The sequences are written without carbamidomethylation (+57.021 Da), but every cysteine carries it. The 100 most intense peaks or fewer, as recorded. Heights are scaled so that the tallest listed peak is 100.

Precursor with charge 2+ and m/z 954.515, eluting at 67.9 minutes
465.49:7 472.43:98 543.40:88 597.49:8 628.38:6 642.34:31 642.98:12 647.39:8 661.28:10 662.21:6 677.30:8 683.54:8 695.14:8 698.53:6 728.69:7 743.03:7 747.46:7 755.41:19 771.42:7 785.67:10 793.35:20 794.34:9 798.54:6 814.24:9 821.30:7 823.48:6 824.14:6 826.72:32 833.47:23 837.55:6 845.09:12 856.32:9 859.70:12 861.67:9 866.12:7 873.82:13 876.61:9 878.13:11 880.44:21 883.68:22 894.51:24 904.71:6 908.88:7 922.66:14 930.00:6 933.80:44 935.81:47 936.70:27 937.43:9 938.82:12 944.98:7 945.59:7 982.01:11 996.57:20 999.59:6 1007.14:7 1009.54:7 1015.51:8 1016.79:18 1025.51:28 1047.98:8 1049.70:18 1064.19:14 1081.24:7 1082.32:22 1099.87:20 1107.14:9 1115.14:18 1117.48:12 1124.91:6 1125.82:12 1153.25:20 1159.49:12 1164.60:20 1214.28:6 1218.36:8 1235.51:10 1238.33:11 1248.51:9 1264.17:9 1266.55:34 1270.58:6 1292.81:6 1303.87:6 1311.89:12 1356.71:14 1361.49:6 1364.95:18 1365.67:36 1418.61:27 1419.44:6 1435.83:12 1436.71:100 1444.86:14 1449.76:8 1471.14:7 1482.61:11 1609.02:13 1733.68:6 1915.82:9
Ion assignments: 472.43 (y_4), 543.40 (y_5), 642.34 (y_6), 755.41 (y_7), 826.72 (y_8), 883.68 (y_9), 996.57 (y_10), 1444.86 (y_14), 1025.51 (b_9), 1082.32 (b_10), 1266.55 (b_12), 1365.67 (b_13), 1436.71 (b_14), 894.51 (b_8-H2O), 1248.51 (b_12-H2O), 1418.61 (b_14-H2O), 771.42 (a_7), 945.59 (prec-H2O++), 1419.44 (b_14-H2O iso1)
Sequence: DGYQYATILGALVAPLSR, probability 98%
Modifications: none | Monoisotopic mass: 1907.0153 Da | Bonds covered: 8 of 17 | Residues whose order the peaks leave open: D1-Q4, Y5-I8, P15-R18

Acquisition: The biological source of the sample is Verticillium longisporum. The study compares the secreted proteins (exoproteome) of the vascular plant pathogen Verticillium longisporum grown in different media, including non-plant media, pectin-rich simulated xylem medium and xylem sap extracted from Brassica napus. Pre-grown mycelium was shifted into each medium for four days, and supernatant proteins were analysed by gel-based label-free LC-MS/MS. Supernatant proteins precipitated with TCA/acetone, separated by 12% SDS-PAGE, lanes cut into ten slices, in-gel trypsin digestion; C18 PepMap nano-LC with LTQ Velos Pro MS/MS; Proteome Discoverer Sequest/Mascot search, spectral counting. The sample: strain: Vl43; material: culture supernatant (exoproteome); medium: simulated xylem medium; time: 4 days in test medium after 4 days pre-culture. Protease: trypsin. Instrument and fragmentation method: LTQ Orbitrap Velos, CID. Fragment m/z values are accurate only to about 0.5.